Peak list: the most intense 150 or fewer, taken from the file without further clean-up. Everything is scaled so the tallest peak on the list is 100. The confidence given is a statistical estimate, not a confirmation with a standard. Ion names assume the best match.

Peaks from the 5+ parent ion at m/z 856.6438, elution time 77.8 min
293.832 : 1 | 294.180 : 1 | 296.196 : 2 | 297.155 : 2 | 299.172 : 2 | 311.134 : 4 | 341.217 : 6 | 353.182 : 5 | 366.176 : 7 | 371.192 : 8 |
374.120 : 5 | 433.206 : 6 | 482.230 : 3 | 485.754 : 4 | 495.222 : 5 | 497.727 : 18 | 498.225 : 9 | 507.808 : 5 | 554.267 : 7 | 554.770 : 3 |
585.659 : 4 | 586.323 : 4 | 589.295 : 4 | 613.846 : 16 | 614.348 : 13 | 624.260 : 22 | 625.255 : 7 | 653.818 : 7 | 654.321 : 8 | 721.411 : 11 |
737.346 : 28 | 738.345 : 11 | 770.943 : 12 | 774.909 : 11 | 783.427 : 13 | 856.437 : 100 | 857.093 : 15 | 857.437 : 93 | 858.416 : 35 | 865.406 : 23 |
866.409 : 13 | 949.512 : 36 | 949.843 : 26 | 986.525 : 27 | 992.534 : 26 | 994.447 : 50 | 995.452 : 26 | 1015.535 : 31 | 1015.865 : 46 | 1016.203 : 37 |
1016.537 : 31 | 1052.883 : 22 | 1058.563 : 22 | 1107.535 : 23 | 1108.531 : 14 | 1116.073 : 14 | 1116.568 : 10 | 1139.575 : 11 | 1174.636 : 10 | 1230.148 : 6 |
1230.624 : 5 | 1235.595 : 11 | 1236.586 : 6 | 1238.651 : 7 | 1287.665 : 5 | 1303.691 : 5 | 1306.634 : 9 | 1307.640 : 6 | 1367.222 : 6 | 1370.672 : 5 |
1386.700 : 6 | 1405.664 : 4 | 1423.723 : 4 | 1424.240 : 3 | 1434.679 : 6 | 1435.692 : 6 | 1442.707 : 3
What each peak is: 507.808 y9 2+ | 613.846 y11 2+ | 721.411 y13 2+ | 770.943 y14 2+ | 585.659 y16 3+ | 1015.535 y27 3+ | 366.176 b3 | 495.222 b4 | 624.260 b5 | 737.346 b6 | 865.406 b7 | 433.206 b7 2+ | 994.447 b8 | 497.727 b8 2+ | 1107.535 b9 | 554.267 b9 2+ | 1235.595 b10 | 1306.634 b11 | 653.818 b11 2+ | 1434.679 b12 | 341.217 internal-VQI | 353.182 internal-EIQ-H2O | 371.192 internal-EIQ | 374.120 internal-DEE | 498.225 b8 2+ isotope | 554.770 b9 2+ isotope | 614.348 y11 2+ isotope | 654.321 b11 2+ isotope | 738.345 b6 isotope | 866.409 b7 isotope | 995.452 b8 isotope | 1015.865 y27 3+ isotope | 1016.203 y27 3+ 2nd isotope | 1016.537 y27 3+ 3rd isotope | 1108.531 b9 isotope | 1307.640 b11 isotope | 1435.692 b12 isotope
Call: LHDEEIQELQAQIQEQHVQIDVDVSKPDLTAALRDVR 0.90
Precursor mass error: -1.3 ppm; Matched intensity: 49%; Bond coverage: 15 of 36

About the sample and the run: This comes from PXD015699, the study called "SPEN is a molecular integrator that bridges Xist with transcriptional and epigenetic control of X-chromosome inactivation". The biological material was derived from Mus musculus. Sample conditions: material: nuclear extract; extract: GFP-trap immunoprecipitate. Digest: trypsin. Instrument: Q Exactive HF-X; fragmentation: HCD.